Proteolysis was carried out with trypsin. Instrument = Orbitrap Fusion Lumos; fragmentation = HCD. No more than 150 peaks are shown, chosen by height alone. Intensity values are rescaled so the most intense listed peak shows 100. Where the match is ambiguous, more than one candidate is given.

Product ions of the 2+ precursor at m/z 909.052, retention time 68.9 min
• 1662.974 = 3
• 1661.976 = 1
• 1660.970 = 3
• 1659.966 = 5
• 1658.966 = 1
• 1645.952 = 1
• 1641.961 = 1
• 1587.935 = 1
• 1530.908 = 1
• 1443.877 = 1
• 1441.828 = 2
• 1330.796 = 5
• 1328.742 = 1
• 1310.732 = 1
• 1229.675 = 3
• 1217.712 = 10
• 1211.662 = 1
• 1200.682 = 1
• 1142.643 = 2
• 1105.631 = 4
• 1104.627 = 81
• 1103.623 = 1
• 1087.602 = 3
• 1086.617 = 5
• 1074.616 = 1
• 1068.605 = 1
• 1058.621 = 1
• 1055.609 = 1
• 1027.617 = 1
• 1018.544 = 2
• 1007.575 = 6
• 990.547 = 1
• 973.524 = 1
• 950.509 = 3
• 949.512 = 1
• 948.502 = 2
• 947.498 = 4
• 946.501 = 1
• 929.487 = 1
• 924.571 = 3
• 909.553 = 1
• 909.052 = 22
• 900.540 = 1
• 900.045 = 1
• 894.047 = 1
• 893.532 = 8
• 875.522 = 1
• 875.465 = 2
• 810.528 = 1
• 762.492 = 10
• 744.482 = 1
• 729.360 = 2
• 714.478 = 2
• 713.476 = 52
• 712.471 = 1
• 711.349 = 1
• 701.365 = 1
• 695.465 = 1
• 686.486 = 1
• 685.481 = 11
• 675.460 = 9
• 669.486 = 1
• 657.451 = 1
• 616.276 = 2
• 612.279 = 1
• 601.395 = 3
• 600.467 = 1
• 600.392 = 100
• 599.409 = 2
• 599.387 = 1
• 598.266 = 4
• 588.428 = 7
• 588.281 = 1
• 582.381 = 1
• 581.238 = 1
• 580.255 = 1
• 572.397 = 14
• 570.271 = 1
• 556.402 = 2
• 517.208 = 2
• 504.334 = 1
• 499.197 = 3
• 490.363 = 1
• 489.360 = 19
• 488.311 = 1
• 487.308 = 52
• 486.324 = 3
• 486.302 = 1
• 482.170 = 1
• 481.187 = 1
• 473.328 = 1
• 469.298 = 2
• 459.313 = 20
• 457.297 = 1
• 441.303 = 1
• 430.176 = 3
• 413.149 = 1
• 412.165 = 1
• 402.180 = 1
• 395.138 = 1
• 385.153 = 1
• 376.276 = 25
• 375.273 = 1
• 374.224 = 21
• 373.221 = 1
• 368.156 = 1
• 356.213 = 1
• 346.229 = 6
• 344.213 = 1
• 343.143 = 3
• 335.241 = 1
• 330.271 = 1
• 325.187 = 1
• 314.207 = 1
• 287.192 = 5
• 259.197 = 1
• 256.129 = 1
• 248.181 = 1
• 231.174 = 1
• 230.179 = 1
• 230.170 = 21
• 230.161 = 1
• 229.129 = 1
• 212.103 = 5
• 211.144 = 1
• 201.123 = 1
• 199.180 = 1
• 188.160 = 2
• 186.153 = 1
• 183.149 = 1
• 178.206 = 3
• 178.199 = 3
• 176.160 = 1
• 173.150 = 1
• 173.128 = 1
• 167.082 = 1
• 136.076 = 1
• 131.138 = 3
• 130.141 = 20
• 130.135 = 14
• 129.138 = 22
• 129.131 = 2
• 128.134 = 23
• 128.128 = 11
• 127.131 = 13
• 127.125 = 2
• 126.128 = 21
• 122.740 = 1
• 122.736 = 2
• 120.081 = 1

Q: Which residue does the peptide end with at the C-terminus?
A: K = lysine.

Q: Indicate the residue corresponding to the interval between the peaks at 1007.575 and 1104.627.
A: The interval measures 97.052 and matches proline (P), residue mass 97.053.

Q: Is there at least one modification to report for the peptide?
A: Yes, this peptide carries a TMT 6/10/11-plex tag on the N-terminus and a TMT 6/10/11-plex tag on K13.

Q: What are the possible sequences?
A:
#1 [+229.1629]-GSILIPNMSSVLK[+229.1629] (confidence 99%)

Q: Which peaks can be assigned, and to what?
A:
b4: 600.392
y8: 1104.627
b3: 487.308
b5: 713.476
y1: 376.276
reporter ion: 128.134
reporter ion: 129.138
prec++: 909.052
b2: 374.224
cleaved tag: 230.170
reporter ion: 126.128
a3: 459.313
reporter ion: 130.141
y2: 489.360
reporter ion: 130.135
a4: 572.397
reporter ion: 127.131
a5: 685.481
reporter ion: 128.128
y9: 1217.712
y5: 762.492
y4: 675.460
y6: 893.532
y3: 588.428
a2: 346.229
y7: 1007.575
internal-PN: 212.103
y8-H2O: 1086.617
b1: 287.192
y10: 1330.796
y8 isotope: 1105.631
internal-PNM: 343.143
reporter ion: 131.138
b7: 924.571
b4 isotope: 601.395
b10: 1229.675
internal-PNMS: 430.176
y8-NH3: 1087.602
b3-H2O: 469.298
reporter ion: 129.131
internal-PNMSSV: 616.276
internal-PNMSS: 517.208
reporter ion: 127.125
b12: 1441.828
b9: 1142.643
b5 isotope: 714.478
prec-H2O++: 900.045
b8: 1055.609
b10-H2O: 1211.662
y7-NH3: 990.547
prec-H2O++ isotope: 900.540
b4-H2O: 582.381
y11: 1443.877
y12: 1530.908
a1: 259.197
b2-H2O: 356.213
b11: 1328.742
internal-SIL: 314.207
internal-SI: 201.123
b3 isotope: 488.311
a8: 1027.617
prec++ isotope: 909.553
y5-H2O: 744.482
b5-H2O: 695.465
internal-SI-CO: 173.128
y6-H2O: 875.522
y2 isotope: 490.363
a5 isotope: 686.486
internal-IP-CO: 183.149
y4-H2O: 657.451
internal-IPN: 325.187
b6: 810.528
internal-IP: 211.144
cleaved tag isotope: 231.174
y9-NH3: 1200.682
b11-H2O: 1310.732

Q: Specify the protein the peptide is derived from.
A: Cytochrome P450 2D10 (Cyp2d10, P24456), residues 395 to 407.

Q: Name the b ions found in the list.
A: b1, b2, b3, b4, b5, b6, b7, b8, b9, b10, b11 and b12.